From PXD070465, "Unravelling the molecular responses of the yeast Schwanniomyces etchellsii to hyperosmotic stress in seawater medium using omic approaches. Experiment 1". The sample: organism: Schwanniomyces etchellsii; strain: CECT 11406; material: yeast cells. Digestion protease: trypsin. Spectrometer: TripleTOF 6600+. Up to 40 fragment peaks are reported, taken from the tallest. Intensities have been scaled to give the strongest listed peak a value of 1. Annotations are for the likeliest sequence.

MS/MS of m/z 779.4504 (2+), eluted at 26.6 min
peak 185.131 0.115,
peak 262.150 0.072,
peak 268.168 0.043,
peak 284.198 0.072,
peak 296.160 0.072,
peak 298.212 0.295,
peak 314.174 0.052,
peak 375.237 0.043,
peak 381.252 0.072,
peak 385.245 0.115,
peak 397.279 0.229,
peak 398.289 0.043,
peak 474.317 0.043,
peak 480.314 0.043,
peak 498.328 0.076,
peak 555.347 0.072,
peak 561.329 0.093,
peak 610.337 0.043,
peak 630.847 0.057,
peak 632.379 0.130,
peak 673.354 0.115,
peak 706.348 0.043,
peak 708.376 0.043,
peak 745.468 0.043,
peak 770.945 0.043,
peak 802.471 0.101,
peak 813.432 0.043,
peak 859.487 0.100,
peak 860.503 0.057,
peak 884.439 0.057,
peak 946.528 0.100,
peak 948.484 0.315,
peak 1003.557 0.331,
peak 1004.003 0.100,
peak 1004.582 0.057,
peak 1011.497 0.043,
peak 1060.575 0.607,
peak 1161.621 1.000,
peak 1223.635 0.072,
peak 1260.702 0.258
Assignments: 262.15 y2, 375.24 y3, 561.33 y5, 632.38 y6, 745.47 y7, 802.47 y8, 859.49 y9, 946.53 y10, 1003.56 y11, 1060.58 y12, 1161.62 y13, 1260.70 y14, 630.85 y14^2, 185.13 b2, 298.21 b3, 397.28 b4, 498.33 b5, 555.35 b6, 813.43 b10, 480.31 b5-H2O, 770.95 parent-NH3^2, 284.20 internal-AIV, 385.25 internal-AIVT
Putative peptide: LAIVTGGSGGLASVISR - firm
Modifications: none
Molecular formula: C67H120N20O22
Share of listed intensity explained: 76%
Cleavages seen: 13 of 16